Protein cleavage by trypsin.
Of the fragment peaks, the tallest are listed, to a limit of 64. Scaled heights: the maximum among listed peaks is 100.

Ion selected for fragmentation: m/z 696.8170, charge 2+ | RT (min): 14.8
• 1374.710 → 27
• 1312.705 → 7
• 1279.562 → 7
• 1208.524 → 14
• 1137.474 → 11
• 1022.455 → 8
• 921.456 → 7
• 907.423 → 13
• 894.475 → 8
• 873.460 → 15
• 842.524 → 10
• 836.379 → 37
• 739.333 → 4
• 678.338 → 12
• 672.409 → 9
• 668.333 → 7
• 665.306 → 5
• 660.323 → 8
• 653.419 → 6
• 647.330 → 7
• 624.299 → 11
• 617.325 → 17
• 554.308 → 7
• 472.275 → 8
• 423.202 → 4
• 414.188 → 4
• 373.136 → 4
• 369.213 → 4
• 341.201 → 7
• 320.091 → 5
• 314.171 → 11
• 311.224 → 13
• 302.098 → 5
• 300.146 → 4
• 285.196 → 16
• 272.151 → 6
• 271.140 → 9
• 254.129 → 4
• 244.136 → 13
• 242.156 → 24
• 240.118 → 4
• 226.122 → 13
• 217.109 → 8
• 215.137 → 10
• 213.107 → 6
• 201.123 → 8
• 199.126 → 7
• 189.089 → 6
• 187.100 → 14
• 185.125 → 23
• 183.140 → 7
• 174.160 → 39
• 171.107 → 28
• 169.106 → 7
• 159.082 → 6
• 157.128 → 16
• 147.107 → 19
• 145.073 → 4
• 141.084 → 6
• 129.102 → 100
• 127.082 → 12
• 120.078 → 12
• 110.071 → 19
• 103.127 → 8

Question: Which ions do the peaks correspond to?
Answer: 624.299 (y5), 739.333 (y6 +D), 836.379 (y7 +P), 907.423 (y8 +A), 1022.455 (y9 +D), 1137.474 (y10 +D), 1208.524 (y11 +A), 1279.562 (y12 +A), 185.125 (b2 +IA), 129.102 (y1-H2O), 120.078 (imm(F))

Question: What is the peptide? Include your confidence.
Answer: IAADDAPDFDNTK
Probability: 0.99

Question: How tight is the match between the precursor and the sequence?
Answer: Calc. m/z 696.8175, error -0.7 ppm.

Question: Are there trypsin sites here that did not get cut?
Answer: No site was missed.